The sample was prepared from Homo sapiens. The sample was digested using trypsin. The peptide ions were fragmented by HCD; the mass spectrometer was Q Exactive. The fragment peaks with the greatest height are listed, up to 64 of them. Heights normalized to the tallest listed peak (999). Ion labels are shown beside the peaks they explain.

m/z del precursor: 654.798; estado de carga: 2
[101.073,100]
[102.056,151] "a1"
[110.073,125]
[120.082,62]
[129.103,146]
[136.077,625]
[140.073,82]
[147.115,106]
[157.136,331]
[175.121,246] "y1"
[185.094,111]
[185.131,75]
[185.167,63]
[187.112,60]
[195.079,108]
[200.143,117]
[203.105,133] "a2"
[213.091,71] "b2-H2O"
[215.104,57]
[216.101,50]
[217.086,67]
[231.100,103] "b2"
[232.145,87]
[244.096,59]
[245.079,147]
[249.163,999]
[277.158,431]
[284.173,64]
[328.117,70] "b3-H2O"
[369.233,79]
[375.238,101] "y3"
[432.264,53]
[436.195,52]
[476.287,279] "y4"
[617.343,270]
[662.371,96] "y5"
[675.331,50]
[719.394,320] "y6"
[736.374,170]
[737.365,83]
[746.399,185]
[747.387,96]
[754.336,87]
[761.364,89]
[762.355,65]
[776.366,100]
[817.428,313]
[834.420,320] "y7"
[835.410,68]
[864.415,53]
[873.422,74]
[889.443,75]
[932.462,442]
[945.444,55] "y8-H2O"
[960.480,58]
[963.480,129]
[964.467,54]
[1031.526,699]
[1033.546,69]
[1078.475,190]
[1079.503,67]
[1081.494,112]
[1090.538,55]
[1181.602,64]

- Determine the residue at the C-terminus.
  R (arginine).

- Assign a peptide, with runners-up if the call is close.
  ETDEDGWTTVR - 0.99

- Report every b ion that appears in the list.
  b2.

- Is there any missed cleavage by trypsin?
  There are none.